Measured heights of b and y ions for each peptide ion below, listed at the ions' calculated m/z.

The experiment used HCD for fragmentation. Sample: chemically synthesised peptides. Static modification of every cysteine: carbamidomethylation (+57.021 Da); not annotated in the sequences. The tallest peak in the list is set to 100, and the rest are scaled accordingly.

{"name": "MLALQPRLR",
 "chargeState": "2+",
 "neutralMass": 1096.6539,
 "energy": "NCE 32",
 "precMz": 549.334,
 "peakList": {"853.537": [40, "y7"], "669.415": [20, "y5"], "541.357": [60, "y4"], "483.814": [20, "y8++"], "427.272": [40, "y7++"], "316.169": [80, "b3"], "245.132": [60, "b2"], "175.119": [100, "y1"]}}

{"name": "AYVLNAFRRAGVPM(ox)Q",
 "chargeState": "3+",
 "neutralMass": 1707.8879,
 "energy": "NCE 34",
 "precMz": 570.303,
 "peakList": {"819.433": [11, "y14++"], "781.917": [22, "b14++"], "737.901": [66, "y13++"], "708.399": [9, "b13++"], "688.367": [38, "y12++"], "659.873": [100, "b12++"], "631.825": [11, "y11++"], "610.338": [19, "b11++"], "574.803": [3, "y10++"], "546.309": [3, "b9++"], "391.165": [22, "y3"], "334.176": [11, "b3"], "294.112": [5, "y2"], "235.108": [59, "b2"], "147.076": [39, "y1"]}}

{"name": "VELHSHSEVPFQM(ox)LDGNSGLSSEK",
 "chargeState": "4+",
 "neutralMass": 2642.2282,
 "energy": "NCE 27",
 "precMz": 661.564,
 "peakList": {"1262.616": [7, "b11"], "1253.568": [7, "y12"], "1106.532": [33, "y11"], "1018.495": [76, "b9"], "993.448": [100, "y10"], "968.947": [3, "b17++"], "919.427": [17, "b8"], "911.925": [3, "b16++"], "883.414": [4, "b15++"], "878.421": [72, "y9"], "825.901": [5, "b14++"], "821.400": [21, "y8"], "813.377": [8, "y15++"], "790.384": [8, "b7"], "769.359": [64, "b13++"], "707.357": [41, "y7"], "703.352": [4, "b6"], "695.841": [94, "b12++"], "694.318": [2, "b19+++"], "691.317": [4, "y13++"], "675.311": [5, "b18+++"], "646.300": [12, "b17+++"], "631.812": [58, "b11++"], "627.288": [7, "y12++"], "620.325": [38, "y6"], "589.279": [4, "b15+++"], "566.293": [2, "b5"], "563.304": [9, "y5"], "558.278": [43, "b10++"], "553.770": [5, "y11++"], "513.242": [85, "b13+++"], "509.751": [64, "b9++"], "497.228": [2, "y10++"], "479.261": [3, "b4"], "464.230": [29, "b12+++"], "460.217": [30, "b8++"], "450.219": [28, "y4"], "421.544": [4, "b11+++"], "395.696": [5, "b7++"], "372.521": [5, "b10+++"], "363.187": [11, "y3"], "354.182": [4, "y7++"], "352.180": [3, "b6++"], "282.155": [2, "y5++"], "276.155": [3, "y2"], "229.118": [21, "b2"], "147.113": [6, "y1"]}}

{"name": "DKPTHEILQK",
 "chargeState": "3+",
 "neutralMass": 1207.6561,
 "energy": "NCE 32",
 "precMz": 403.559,
 "peakList": {"934.499": [4, "b8"], "868.489": [25, "y7"], "821.415": [11, "b7"], "767.441": [43, "y6"], "708.331": [16, "b6"], "630.382": [53, "y5"], "579.289": [36, "b5"], "501.340": [39, "y4"], "483.274": [100, "y8++"], "467.753": [4, "b8++"], "442.230": [3, "b4"], "434.748": [48, "y7++"], "411.211": [21, "b7++"], "388.255": [42, "y3"], "384.224": [85, "y6++"], "354.669": [28, "b6++"], "341.182": [5, "b3"], "290.148": [21, "b5++"], "275.171": [38, "y2"], "244.129": [20, "b2"], "147.113": [76, "y1"]}}

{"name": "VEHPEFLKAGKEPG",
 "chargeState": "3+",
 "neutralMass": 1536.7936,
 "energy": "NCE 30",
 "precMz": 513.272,
 "peakList": {"1172.631": [6, "y11"], "980.520": [3, "b8"], "946.536": [5, "y9"], "852.425": [21, "b7"], "799.467": [4, "y8"], "739.341": [23, "b6"], "719.870": [11, "y13++"], "686.383": [21, "y7"], "683.362": [23, "b12++"], "655.349": [68, "y12++"], "618.840": [9, "b11++"], "586.819": [100, "y11++"], "558.288": [35, "y6"], "538.293": [3, "y10++"], "526.282": [3, "b9++"], "487.251": [20, "y5"], "473.771": [7, "y9++"], "430.230": [2, "y4"], "400.237": [5, "y8++"], "370.174": [3, "b6++"], "366.177": [61, "b3"], "343.695": [11, "y7++"], "302.135": [5, "y3"], "279.648": [3, "y6++"], "244.129": [9, "y5++"], "229.118": [23, "b2"], "173.092": [99, "y2"]}}

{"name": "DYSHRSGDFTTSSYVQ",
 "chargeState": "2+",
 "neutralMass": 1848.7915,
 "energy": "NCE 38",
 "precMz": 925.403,
 "peakList": {"1267.534": [3, "b11"], "1166.486": [12, "b10"], "1065.438": [26, "b9"], "918.370": [100, "b8"], "803.343": [21, "b7"], "746.322": [5, "b6"], "677.787": [6, "b12++"], "659.290": [23, "b5"], "634.271": [19, "b11++"], "583.747": [42, "b10++"], "533.223": [50, "b9++"], "503.188": [7, "b4"], "459.689": [84, "b8++"], "366.130": [5, "b3"], "279.098": [17, "b2"], "246.145": [38, "y2"], "147.076": [91, "y1"]}}

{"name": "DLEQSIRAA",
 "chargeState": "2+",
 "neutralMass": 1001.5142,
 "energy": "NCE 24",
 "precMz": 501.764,
 "peakList": {"913.474": [1, "b8"], "842.437": [13, "b7"], "774.410": [84, "y7"], "686.336": [2, "b6"], "645.368": [100, "y6"], "573.251": [8, "b5"], "517.309": [90, "y5"], "486.219": [11, "b4"], "457.241": [9, "b8++"], "444.251": [6, "y8++"], "430.277": [26, "y4"], "421.722": [19, "b7++"], "387.709": [34, "y7++"], "358.161": [38, "b3"], "323.188": [6, "y6++"], "317.193": [44, "y3"], "229.118": [77, "b2"], "161.092": [12, "y2"]}}

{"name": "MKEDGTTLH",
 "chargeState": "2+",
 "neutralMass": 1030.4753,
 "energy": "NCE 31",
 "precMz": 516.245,
 "peakList": {"900.442": [16, "y8"], "876.413": [11, "b8"], "772.347": [100, "y7"], "763.329": [8, "b7"], "643.305": [41, "y6"], "528.278": [21, "y5"], "504.212": [10, "b4"], "450.725": [65, "y8++"], "389.185": [19, "b3"], "370.208": [12, "y3"], "269.161": [11, "y2"], "260.143": [28, "b2"], "156.077": [99, "y1"]}}

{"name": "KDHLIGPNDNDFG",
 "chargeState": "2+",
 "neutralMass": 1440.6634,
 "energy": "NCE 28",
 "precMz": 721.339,
 "peakList": {"1219.570": [15, "b11"], "1198.549": [1, "y11"], "1104.543": [4, "b10"], "1061.490": [2, "y10"], "990.500": [7, "b9"], "948.406": [9, "y9"], "875.473": [6, "b8"], "835.322": [38, "y8"], "778.300": [12, "y7"], "761.430": [1, "b7"], "683.823": [24, "b12++"], "664.378": [17, "b6"], "610.289": [95, "b11++"], "607.356": [100, "b5"], "567.205": [2, "y5"], "552.775": [10, "b10++"], "495.754": [10, "b9++"], "494.272": [37, "b4"], "452.178": [2, "y4"], "438.240": [3, "b8++"], "381.188": [13, "b3"], "338.135": [2, "y3"], "244.129": [7, "b2"], "223.108": [27, "y2"]}}

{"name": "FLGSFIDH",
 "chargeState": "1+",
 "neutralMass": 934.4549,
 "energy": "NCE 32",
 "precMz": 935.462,
 "peakList": {"788.394": [8, "y7"], "780.393": [12, "b7"], "675.310": [35, "y6"], "665.366": [3, "b6"], "618.288": [9, "y5"], "552.282": [21, "b5"], "531.256": [23, "y4"], "405.213": [33, "b4"], "384.188": [39, "y3"], "318.181": [15, "b3"], "271.104": [100, "y2"], "261.160": [27, "b2"], "156.077": [74, "y1"]}}

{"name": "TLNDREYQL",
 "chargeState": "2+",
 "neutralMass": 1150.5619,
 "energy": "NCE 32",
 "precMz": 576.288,
 "peakList": {"1050.521": [4, "y8"], "1020.474": [16, "b8"], "937.437": [100, "y7"], "892.416": [34, "b7"], "823.394": [10, "y6"], "729.353": [18, "b6"], "708.367": [7, "y5"], "600.310": [4, "b5"], "446.712": [2, "b7++"], "365.180": [2, "b6++"], "260.160": [4, "y2"], "215.139": [21, "b2"], "132.102": [9, "y1"]}}